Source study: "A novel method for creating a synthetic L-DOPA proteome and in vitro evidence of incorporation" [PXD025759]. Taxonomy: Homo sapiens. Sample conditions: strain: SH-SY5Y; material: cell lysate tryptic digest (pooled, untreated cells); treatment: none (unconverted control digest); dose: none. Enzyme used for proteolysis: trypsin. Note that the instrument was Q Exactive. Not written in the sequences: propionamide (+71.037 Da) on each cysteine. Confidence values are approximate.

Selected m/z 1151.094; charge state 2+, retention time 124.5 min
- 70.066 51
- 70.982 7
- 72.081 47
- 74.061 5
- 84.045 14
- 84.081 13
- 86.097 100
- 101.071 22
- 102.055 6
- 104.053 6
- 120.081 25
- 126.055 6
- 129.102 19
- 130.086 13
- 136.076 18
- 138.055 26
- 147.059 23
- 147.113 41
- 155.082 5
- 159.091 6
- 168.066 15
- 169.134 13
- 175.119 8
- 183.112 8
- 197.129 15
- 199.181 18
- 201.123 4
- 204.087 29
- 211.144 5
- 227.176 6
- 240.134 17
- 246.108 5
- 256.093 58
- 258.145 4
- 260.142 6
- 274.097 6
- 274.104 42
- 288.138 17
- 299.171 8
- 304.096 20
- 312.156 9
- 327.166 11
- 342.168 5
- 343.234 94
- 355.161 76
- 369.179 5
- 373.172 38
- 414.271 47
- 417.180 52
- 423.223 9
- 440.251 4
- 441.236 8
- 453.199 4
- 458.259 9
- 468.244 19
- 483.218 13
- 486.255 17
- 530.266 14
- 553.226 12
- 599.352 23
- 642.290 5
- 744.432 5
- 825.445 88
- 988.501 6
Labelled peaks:
ion	m/z
immonium P	70.066
immonium V	72.081
immonium T	74.061
immonium E-H2O	84.045
immonium K-NH3	84.081
immonium L/I	86.097
immonium Q	101.071
immonium E	102.055
y1-H2O	129.102
y1-NH3	130.086
immonium Y	136.076
y1	147.113
PV-CO internal	169.134
TV-H2O internal	183.112
PV internal	197.129
LI-CO internal	199.181
TV internal	201.123
LI internal	227.176
GTV-H2O internal	240.134
a3	246.108
b3-H2O	256.093
GTV internal	258.145
LC-CO internal	260.142
b3	274.104
LC internal	288.138
INA internal	299.171
CE internal	304.096
y3	343.234
b4-H2O	355.161
b4	373.172
y4	414.271
LCE internal	417.180
a5	458.259
b5-H2O	468.244
PEGQA internal	483.218
b5	486.255
LCEL internal	530.266
y6	599.352
b6-H2O	642.290
y8	825.445
y9	988.501
Best candidate: DGTVLCELINALYPEGQAPVK - probable
PTMs: only the fixed ones
Formula: C102H165N25O33S
Monoisotopic mass: 2300.1722 Da
Matched intensity: 82%
Bond coverage: 9 of 20
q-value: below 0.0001
Protein: Transgelin-2 (TAGLN2, P37802)
Species: Homo sapiens
Stretches of unproven order: D1-T3, C6-L12, P14-E15, G16-Q17, P19-V20